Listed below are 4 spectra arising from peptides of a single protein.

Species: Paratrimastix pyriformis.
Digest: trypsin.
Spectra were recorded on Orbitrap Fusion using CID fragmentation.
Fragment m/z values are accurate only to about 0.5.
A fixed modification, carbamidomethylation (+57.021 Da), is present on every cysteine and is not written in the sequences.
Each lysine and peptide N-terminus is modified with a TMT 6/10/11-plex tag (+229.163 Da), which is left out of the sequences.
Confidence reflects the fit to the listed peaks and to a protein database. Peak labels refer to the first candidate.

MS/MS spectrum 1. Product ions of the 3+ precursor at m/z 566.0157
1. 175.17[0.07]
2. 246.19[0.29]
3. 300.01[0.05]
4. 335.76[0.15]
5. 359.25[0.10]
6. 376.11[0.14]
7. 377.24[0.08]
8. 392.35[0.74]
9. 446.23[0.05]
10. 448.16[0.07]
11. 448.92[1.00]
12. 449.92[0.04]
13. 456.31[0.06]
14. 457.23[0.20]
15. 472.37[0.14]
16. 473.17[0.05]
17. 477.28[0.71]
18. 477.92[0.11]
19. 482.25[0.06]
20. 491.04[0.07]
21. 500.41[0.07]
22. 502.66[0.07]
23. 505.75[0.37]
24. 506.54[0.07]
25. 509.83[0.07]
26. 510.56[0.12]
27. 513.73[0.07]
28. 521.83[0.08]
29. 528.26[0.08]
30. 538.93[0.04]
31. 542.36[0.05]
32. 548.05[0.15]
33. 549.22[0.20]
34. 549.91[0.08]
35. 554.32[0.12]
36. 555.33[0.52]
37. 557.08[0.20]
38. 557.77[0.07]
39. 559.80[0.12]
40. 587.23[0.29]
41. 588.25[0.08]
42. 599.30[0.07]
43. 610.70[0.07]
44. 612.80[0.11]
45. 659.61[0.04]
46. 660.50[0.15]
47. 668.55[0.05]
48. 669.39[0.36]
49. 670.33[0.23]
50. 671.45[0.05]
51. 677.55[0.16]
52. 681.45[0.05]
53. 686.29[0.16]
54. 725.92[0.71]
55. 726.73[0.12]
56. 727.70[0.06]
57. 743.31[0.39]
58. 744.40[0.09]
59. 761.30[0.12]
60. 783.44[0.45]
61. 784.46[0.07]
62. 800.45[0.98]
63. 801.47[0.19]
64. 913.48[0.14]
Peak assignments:
175.17: y1 +R
246.19: y2 +A
359.25: y3 +L
472.37: y4 +L
587.23: y5 +D
686.29: y6 +V
743.31: y7 +G
800.45: y8 +G
913.48: y9 +L
457.23: y9 2+
513.73: y10 2+ +L
549.22: y11 2+ +A
528.26: b3 +VAQ
599.30: b4 +A
783.44: b6 +AL
448.92: b7 2+ +L
477.28: b8 2+ +G
505.75: b9 2+ +G
555.33: b10 2+ +V
612.80: b11 2+ +D
669.39: b12 2+ +L
725.92: b13 2+ +L
761.30: b14 2+ +A
660.50: b12-H2O 2+
500.41: a3
473.17: y4 M+1
588.25: y5 M+1
744.40: y7 M+1
784.46: b6 M+1
801.47: y8 M+1
Hits:
1. VAQAALLGGVDLLAR | very high

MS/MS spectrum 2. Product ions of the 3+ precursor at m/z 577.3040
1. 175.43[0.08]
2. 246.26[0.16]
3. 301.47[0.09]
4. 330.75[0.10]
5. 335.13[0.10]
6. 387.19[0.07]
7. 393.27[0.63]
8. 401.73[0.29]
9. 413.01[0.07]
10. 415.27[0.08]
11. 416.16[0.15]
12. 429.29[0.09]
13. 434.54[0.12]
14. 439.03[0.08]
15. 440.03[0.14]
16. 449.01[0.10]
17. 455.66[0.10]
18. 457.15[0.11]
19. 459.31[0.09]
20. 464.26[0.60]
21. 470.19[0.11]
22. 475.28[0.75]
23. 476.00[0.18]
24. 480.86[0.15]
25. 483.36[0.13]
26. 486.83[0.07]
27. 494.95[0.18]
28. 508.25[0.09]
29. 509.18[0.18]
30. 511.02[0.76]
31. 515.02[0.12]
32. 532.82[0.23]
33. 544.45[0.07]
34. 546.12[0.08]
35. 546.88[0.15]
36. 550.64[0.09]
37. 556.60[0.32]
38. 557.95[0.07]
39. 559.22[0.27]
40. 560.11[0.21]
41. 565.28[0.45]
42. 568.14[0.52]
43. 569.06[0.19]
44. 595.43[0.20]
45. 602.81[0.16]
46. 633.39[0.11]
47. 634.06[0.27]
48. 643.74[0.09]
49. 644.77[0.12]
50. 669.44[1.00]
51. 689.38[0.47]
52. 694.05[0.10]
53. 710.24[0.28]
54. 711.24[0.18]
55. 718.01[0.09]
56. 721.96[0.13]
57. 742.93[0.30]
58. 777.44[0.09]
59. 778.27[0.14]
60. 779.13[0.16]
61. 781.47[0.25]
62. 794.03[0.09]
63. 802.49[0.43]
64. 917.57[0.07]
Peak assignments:
246.26: y2 +AR
393.27: y3 +F
464.26: y4 +A
595.43: y5 +M
781.47: y7 +AD
694.05: y12 2+
689.38: b4
802.49: b5 +I
475.28: b6 2+ +F
511.02: b7 2+ +A
568.14: b8 2+ +D
634.06: b9 2+ +M
669.44: b10 2+ +A
742.93: b11 2+ +F
429.29: a2
Hits:
1. NLTMIFADMAFAR | very high

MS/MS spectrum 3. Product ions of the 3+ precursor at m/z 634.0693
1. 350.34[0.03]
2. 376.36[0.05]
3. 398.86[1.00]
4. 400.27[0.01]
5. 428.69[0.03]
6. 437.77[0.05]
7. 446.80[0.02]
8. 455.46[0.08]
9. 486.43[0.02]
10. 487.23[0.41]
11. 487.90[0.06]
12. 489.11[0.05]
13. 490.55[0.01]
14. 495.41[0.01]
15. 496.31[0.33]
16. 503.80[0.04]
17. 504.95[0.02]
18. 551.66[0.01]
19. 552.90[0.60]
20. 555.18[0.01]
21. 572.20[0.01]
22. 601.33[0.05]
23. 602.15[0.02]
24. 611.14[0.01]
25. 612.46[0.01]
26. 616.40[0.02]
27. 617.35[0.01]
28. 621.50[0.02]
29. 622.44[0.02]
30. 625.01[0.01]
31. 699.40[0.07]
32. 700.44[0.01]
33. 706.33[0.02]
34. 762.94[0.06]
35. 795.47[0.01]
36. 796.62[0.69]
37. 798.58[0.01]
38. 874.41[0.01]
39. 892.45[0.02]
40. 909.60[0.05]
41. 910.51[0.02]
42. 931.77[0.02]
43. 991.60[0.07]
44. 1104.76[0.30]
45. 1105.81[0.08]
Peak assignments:
376.36: y1 +K
699.40: y4 +PLL
350.34: y4 2+
796.62: y5 +P
398.86: y5 2+
909.60: y6 +L
455.46: y6 2+
991.60: b7
496.31: b7 2+
1104.76: b8 +L
552.90: b8 2+
601.33: b9 2+ +P
437.77: b6-H2O 2+
487.23: b7-H2O 2+
700.44: y4 M+1
910.51: y6 M+1
1105.81: b8 M+1
Hits:
1. EALFTTVLPPLLK | very high

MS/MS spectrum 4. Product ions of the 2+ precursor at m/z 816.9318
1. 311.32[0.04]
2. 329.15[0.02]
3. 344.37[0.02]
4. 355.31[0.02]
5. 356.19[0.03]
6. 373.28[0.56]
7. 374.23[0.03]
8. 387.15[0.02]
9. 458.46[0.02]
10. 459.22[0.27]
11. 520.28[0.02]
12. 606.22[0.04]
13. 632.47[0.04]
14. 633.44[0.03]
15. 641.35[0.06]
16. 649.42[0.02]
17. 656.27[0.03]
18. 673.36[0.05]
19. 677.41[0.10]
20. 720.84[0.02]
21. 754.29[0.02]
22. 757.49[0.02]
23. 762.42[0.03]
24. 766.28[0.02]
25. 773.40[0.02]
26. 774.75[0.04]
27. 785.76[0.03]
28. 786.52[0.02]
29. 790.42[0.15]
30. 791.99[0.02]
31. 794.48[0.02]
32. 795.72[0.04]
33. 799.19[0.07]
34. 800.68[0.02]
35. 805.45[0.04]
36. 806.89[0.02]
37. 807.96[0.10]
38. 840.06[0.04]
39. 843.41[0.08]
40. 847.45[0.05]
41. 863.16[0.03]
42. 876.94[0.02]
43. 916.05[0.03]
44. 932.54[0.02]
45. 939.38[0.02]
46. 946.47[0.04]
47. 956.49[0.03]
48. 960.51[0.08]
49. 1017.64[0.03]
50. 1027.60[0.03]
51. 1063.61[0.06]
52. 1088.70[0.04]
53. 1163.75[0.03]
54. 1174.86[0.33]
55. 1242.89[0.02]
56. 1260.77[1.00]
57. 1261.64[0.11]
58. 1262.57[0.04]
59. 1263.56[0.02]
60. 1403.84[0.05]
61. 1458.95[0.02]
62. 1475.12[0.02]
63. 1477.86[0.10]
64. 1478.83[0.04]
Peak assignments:
373.28: y3 +PTR
673.36: y7
843.41: y9 +GL
956.49: y10 +L
1027.60: y11 +A
1174.86: y12 +F
459.22: b3 +GGD
606.22: b4 +F
677.41: b5 +A
790.42: b6 +L
847.45: b7 +G
960.51: b8 +L
1017.64: b9 +G
1088.70: b10 +A
1260.77: b12 +GD
355.31: y3-H2O
356.19: y3-NH3
656.27: y7-NH3
773.40: b6-NH3
762.42: a6
807.96: parent-H2O 2+
374.23: y3 M+1
1261.64: b12 M+1
Hits:
1. GGDFALGLGAGDPTR | very high

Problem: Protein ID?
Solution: Proteasome-associated protein ECM29 (PAPYR_4887, A0ABQ8UJV9).